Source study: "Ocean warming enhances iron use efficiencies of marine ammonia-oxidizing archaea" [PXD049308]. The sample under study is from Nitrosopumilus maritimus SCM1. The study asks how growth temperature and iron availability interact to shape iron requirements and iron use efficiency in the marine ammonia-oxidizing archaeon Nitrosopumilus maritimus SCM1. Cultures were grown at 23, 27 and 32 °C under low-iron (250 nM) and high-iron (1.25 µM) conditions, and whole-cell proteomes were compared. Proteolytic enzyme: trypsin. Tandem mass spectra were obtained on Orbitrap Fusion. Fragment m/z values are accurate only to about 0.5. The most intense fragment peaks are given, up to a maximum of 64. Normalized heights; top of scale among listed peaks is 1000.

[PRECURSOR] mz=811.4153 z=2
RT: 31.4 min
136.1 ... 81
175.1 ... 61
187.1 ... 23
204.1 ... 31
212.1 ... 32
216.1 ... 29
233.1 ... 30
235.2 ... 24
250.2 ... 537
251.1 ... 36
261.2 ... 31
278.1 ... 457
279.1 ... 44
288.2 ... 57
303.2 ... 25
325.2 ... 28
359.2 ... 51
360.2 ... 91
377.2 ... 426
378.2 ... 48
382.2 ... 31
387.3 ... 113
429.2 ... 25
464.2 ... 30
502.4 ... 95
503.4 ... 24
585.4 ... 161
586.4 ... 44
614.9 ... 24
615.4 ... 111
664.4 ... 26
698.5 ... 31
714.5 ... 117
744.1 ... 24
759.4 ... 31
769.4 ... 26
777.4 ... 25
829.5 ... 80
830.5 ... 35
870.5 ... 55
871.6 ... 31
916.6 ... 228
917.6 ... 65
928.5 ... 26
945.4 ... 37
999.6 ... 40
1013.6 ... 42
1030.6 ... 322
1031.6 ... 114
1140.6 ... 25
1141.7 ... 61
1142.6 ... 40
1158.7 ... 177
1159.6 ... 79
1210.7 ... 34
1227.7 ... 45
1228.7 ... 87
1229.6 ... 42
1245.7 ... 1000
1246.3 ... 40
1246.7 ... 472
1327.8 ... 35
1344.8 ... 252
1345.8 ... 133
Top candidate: NYVSQNSDVLDVIR, 0.99
Modified residues: none
Chemical formula: C69H112N20O25
Calculated mass: 1620.8107 Da
Mass error: +3.3 ppm
Bond coverage: 12 of 13
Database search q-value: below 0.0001
Observed mass: 1620.816 Da
Residues the ladder does not order: N1-Y2
Marked peaks: 136.1 = immonium Y, 175.1 = y1, 250.2 = a2, 261.2 = b2-NH3, 278.1 = b2, 288.2 = y2, 359.2 = b3-H2O, 360.2 = b3-NH3, 377.2 = b3, 378.2 = b3 13C, 387.3 = y3, 464.2 = b4, 502.4 = y4, 503.4 = y4 13C, 615.4 = y5, 714.5 = y6, 829.5 = y7, 830.5 = y7 13C, 916.6 = y8, 917.6 = y8 13C, 1013.6 = y9-NH3, 1030.6 = y9, 1031.6 = y9 13C, 1140.6 = y10-H2O, 1141.7 = y10-NH3, 1142.6 = y10-NH3 13C, 1158.7 = y10, 1159.6 = y10 13C, 1227.7 = y11-H2O, 1228.7 = y11-NH3, 1229.6 = y11-NH3 13C, 1245.7 = y11, 1327.8 = y12-NH3, 1344.8 = y12, 1345.8 = y12 13C